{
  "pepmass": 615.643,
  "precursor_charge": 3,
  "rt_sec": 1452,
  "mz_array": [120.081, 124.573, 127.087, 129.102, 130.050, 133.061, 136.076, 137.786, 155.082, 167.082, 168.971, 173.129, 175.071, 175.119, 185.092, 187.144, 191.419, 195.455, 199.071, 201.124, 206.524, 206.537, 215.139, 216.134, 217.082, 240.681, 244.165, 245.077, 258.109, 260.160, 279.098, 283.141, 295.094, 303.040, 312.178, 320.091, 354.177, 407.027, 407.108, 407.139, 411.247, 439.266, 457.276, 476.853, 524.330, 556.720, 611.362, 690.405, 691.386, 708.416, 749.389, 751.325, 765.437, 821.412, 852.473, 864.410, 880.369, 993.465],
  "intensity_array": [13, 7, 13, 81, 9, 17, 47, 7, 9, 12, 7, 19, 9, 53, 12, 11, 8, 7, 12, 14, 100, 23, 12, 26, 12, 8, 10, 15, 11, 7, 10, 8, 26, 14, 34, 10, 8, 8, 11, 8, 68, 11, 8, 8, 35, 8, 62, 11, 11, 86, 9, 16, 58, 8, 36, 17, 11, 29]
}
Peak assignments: 175.119 [y1]; 312.178 [y2]; 411.247 [y3]; 524.330 [y4]; 611.362 [y5]; 708.416 [y6]; 765.437 [y7]; 852.473 [y8]; 201.124 [b2]; 457.276 [b4]; 749.389 [b6]; 864.410 [b7]; 690.405 [y6-18]; 691.386 [y6-17]; 439.266 [b4-18]; 173.129 [a2]; 127.087 [internal GP-28]; 155.082 [internal GP]; 167.082 [internal PS-18]; 185.092 [internal PS]; 199.071 [internal ES-18]; 216.134 [internal SK]; 217.082 [internal ES]; 245.077 [internal DE]; 258.109 [internal QE]; 279.098 [internal YD]; 136.076 [imm. Y]
First choice: ISKQEYDESGPSIVHR (confidence 99%)
Molecular formula: C79H125N23O28 | Monoisotopic mass: 1843.9064 Da | Explained intensity: 58% | Cleavages seen: 12 of 15 | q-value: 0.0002 | Neutral mass: 1843.907 Da | Order not shown by the fragments: I1-S2, K3-Q4, E5-Y6

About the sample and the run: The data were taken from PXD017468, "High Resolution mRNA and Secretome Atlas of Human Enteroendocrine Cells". Sample origin: Homo sapiens. Sample details: material: organoid conditioned medium; treatment: forskolin; dose: 10 µM; time: 24 h secretion after 5 days differentiation; extract: 10 kDa filtrate, endogenous peptides. Cleaved with trypsin. The instrument in this experiment was Q Exactive HF; ions were fragmented by HCD.